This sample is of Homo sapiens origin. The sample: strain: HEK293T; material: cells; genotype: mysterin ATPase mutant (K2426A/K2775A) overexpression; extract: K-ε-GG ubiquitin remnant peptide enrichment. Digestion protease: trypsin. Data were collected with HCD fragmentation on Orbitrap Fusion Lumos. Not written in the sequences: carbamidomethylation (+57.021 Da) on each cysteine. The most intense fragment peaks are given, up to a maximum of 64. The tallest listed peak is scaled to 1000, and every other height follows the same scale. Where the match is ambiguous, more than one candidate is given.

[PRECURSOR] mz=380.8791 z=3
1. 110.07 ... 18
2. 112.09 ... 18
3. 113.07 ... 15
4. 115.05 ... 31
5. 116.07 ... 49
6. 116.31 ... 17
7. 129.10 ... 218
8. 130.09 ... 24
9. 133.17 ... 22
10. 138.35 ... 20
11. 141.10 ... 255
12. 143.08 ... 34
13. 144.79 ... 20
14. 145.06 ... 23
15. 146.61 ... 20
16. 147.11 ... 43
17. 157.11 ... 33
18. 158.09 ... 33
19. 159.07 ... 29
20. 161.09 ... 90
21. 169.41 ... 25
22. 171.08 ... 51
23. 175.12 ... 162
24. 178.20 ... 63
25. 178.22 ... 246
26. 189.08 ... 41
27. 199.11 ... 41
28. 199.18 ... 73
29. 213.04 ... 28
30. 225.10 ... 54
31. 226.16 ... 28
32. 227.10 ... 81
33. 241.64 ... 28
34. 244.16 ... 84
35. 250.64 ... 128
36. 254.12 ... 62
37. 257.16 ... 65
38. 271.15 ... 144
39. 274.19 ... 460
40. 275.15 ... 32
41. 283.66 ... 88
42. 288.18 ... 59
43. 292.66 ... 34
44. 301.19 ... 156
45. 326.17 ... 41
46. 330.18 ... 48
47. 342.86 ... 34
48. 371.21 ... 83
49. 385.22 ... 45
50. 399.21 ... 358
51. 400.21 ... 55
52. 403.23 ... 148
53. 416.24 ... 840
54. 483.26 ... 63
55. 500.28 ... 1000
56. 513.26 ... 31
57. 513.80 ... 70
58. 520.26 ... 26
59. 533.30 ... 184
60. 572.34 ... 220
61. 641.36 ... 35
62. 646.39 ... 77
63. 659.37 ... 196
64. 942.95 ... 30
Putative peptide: RNQK[+114.0429]PEVR [confident]
Molecular formula: C46H81N19O15
Calculated monoisotopic mass: 1139.6160 Da
Precursor mass error: -0.4 ppm
Bonds covered: 6 of 7
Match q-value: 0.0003
From protein: Large ribosomal subunit protein eL24 (RPL24, P83731)
Protein positions: 94-101
Observed mass: 1139.615 Da
Order taken from the database: R1-N2
Peaks accounted for:
imm R-NH3: 112.09
y1-H2O: 157.11
y1-NH3: 158.09
y1: 175.12
internal PE-CO: 199.11
internal PE: 227.10
y4++: 250.64
b2-NH3: 254.12
y2-NH3: 257.16
b2: 271.15
y2: 274.19
internal PEV: 326.17
a3: 371.21
y3-H2O: 385.22
b3: 399.21
y3: 403.23
y4-NH3: 483.26
y4: 500.28